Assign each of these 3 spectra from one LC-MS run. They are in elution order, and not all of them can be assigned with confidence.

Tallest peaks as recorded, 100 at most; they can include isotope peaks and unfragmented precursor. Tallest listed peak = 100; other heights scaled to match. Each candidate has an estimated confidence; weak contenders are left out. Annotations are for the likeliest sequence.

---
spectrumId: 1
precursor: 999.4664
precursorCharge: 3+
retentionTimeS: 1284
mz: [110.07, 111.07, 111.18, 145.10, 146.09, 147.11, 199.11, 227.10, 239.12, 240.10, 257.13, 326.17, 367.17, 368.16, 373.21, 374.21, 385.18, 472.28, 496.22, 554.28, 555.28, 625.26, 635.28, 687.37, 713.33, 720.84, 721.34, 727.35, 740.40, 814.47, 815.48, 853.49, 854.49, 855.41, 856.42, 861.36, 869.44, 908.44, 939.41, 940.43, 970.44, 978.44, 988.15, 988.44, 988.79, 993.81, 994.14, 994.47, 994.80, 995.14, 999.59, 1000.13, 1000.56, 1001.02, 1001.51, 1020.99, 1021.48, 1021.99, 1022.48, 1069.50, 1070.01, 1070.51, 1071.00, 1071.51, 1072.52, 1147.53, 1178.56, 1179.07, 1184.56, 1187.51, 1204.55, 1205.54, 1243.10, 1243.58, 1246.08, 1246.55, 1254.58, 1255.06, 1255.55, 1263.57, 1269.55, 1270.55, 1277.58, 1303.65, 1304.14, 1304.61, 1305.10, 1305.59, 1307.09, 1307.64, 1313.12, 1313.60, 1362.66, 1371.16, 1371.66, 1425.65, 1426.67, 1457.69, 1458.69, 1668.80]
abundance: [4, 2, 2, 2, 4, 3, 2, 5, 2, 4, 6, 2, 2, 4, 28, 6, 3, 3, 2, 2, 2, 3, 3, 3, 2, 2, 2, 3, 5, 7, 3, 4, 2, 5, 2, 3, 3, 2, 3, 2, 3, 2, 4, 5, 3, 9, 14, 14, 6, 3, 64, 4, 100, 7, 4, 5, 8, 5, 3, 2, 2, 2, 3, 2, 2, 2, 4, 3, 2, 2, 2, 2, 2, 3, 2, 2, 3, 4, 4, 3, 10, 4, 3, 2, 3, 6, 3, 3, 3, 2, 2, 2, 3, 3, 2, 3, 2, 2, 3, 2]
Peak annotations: no assignments
Proposed sequence: no peptide assigned

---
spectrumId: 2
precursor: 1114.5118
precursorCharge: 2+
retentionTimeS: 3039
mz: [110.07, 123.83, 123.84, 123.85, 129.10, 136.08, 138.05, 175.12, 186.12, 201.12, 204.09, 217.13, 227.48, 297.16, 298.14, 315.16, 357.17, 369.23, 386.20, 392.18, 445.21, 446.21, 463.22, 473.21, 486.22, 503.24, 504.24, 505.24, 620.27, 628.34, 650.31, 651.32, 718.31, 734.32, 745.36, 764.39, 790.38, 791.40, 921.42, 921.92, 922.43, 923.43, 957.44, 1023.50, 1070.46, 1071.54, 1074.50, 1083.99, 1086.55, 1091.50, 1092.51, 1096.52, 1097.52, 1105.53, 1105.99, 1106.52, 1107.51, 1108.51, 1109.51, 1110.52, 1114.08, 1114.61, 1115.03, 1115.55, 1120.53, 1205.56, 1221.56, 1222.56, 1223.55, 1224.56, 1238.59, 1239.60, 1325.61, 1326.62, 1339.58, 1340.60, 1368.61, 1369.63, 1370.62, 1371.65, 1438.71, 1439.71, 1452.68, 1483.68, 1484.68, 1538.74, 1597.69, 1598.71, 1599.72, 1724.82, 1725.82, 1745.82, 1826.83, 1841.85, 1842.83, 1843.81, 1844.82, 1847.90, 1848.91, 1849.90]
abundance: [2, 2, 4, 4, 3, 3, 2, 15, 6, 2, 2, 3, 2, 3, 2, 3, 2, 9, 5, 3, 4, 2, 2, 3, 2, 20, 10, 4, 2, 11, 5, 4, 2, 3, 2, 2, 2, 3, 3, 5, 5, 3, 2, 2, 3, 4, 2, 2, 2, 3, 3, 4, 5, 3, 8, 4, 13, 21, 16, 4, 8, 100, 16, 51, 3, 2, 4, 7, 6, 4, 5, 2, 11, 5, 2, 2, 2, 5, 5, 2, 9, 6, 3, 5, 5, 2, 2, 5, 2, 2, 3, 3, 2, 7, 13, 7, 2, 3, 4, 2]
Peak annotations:
mz,ion
175.12,y1
186.12,b2
297.16,b3-H2O
298.14,b3-NH3
315.16,b3
386.20,b4
445.21,int. EAPF
446.21,int. EAPF 13C
473.21,int. NFNP
503.24,y4
504.24,y4 13C
505.24,y4 13C2
650.31,y5
651.32,y5 13C
745.36,b7
1107.51,y9
1108.51,y9 13C
1109.51,y9 13C2
1110.52,y9 13C3
1221.56,y10
1222.56,y10 13C
1223.55,y10 13C2
1224.56,y10 13C3
1368.61,y11
1597.69,y13
Proposed sequence: GKEAPFN(deam)NFNPSC(cam)LFPAC(cam)R selected as M+1
Conf.: 75%
Alternatives: GKEAPFNN(deam)FNPSC(cam)LFPAC(cam)R selected as M+1 (confidence 15%)

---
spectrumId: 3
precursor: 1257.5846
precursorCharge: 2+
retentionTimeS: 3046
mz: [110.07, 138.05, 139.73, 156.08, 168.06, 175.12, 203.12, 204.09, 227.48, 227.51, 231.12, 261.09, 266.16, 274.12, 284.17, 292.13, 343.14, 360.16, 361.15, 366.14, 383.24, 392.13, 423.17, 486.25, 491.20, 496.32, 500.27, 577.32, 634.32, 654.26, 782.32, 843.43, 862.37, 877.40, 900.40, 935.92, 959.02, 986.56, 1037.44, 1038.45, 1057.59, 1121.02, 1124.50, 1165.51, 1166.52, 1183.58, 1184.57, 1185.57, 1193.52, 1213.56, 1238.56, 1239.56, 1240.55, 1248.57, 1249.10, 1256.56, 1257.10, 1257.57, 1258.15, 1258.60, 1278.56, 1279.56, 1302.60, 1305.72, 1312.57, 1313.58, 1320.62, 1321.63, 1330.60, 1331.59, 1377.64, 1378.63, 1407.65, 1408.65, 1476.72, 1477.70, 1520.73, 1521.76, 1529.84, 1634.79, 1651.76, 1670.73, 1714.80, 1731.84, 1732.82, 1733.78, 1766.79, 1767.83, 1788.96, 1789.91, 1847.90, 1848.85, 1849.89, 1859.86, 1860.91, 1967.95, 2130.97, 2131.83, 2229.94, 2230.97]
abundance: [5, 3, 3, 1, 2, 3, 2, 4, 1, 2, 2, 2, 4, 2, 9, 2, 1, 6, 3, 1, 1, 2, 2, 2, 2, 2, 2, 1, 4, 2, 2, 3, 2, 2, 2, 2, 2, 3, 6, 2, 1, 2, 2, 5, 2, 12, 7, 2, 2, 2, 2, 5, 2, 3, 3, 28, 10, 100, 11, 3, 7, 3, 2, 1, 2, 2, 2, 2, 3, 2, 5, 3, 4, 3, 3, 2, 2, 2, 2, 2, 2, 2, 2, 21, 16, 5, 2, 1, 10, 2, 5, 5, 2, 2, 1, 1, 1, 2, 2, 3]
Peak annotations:
mz,ion
110.07,immonium H
274.12,b2
284.17,y2
343.14,b3-H2O
360.16,int. LDM
361.15,b3
383.24,y3
496.32,y4
843.43,y7
862.37,b7
1183.58,y10
1193.52,b10
1248.57,precursor-NH3^2+
1302.60,y11-H2O
1312.57,b11-H2O
1313.58,b11-H2O 13C
1320.62,y11
1321.63,y11 13C
1330.60,b11
1407.65,y12
1408.65,y12 13C
1520.73,y13
1634.79,y14-NH3
1651.76,y14
1670.73,b14
1766.79,y15
2130.97,b18
2229.94,b19
Proposed sequence: IC(cam)SWSLDMLSHPQDSMELVHK selected as M+1
Conf.: 90%
Alternatives: -

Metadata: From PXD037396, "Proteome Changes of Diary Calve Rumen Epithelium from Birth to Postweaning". The analysed material came from Bos taurus. The study follows how the rumen epithelium of dairy calves changes in protein make-up from birth to after weaning. Male Holstein calves were sampled at day 0, 30, 60 and 90 of age, five per age. Their rumen epithelium was profiled by label-free shotgun proteomics. The sample was digested using trypsin. Instrument used: Q Exactive HF. Fragmentation used: HCD.